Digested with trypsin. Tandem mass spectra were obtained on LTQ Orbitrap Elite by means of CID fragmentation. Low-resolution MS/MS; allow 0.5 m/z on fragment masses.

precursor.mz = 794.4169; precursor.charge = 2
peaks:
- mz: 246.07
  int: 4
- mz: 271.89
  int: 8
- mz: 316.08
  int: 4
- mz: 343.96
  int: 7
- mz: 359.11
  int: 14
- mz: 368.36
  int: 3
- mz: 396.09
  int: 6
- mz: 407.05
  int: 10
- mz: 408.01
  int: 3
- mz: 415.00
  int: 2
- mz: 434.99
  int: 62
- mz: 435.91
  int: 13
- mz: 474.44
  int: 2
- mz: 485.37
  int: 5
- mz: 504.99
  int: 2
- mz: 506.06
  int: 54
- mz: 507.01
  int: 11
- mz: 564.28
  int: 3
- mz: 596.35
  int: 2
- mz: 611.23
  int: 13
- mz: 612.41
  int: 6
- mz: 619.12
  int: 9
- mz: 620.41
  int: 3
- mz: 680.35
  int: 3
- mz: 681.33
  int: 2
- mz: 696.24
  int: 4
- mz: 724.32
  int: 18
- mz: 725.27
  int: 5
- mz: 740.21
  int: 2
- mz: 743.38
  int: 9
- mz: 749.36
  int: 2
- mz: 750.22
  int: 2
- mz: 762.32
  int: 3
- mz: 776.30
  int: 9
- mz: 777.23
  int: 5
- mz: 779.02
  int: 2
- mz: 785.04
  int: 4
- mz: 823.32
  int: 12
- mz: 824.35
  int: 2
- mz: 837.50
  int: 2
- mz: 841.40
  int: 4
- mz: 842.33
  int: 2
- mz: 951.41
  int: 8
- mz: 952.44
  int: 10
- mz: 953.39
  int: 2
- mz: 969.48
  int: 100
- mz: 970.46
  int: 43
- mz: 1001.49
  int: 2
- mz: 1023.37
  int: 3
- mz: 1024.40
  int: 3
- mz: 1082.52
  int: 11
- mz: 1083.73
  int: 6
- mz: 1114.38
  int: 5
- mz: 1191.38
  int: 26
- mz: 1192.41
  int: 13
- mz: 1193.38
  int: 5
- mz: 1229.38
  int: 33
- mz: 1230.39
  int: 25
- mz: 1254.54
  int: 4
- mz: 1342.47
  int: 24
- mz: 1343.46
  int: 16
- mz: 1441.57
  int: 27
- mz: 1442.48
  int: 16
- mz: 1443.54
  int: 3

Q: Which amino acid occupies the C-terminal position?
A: K, that is, lysine.

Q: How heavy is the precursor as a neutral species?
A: 1586.819 Da, where the mass equals 2 times (m/z − 1.00728).

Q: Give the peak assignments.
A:
mz,ion
246.07,y2 +VK
359.11,y3 +L
743.38,y6 +RLD
969.48,y8 +PE
485.37,y8 2+
1082.52,y9 +L
271.89,b2 +(pyro)-QC(cam)
434.99,b3 +Y
506.06,b4 +A
619.12,b5 +L
1114.38,b9
1229.38,b10 +D
1342.47,b11 +L
1441.57,b12 +V
951.41,y8-H2O
952.44,y8-NH3
407.05,a3
435.91,b3 isotope
507.01,b4 isotope
953.39,y8-NH3 isotope
970.46,y8 isotope
1230.39,b10 isotope
1343.46,b11 isotope
1442.48,b12 isotope

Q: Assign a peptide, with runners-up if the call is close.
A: (pyro)-QC(cam)YALPERLDLVK 99%

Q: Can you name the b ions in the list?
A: b2, b3, b4, b5, b9, b10, b11 and b12.

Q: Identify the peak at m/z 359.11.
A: The m/z 359.11 peak is y3, meaning the last 3 residues (LVK), charge 1+.

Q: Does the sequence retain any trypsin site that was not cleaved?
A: 1, after R8.